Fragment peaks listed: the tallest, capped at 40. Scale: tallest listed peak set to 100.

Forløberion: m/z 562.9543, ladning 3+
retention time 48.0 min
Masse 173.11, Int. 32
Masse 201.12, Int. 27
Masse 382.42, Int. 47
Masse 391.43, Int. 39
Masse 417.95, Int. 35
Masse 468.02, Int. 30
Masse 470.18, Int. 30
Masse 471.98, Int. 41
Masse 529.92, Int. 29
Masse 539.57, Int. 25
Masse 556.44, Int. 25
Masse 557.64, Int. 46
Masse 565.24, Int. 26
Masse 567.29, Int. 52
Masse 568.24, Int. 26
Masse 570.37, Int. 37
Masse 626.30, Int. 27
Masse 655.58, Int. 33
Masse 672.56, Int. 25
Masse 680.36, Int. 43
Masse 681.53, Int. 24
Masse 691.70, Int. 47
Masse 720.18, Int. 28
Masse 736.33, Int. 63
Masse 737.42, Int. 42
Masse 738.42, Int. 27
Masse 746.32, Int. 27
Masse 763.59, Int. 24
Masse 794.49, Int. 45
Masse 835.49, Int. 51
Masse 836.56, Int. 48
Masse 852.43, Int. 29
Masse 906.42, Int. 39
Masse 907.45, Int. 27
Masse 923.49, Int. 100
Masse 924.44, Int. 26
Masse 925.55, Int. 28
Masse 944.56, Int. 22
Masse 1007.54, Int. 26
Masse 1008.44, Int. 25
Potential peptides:
- HDNTVITAVNNM(+15.99)TLK	highly likely
Modified residues: oxidation on M12; Elemental formula: C70H119N21O25S; Precursor mass error: +0.2 ppm; Matched intensity: 30%; From protein: PH-interacting protein (PHIP, Q8WWQ0); Position in protein: 435-449
Matched peaks: y6 (736.33), b5 (567.29), y7 (835.49), b6 (680.36), y8 (906.42), b7(2+) (391.43), b8-18(2+) or y7(2+) (417.95), b8 (852.43), y8 isotope (907.45), y9 (1007.54), b6 isotope (681.53)

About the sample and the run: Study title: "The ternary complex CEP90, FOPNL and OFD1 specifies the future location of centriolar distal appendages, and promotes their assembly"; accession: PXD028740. Organism(s): Homo sapiens. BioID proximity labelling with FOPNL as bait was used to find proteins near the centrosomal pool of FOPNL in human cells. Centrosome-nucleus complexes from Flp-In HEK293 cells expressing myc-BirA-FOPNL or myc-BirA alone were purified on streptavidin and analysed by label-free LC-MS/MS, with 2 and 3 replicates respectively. Sample conditions: strain: HEK293 Flp-In T-REx; material: centrosome-nucleus complexes; extract: streptavidin pull-down (BioID). Enzyme: trypsin. Spectra from Orbitrap Fusion, fragmentation method CID. Fragment masses are of low resolution, good to about 0.5 m/z.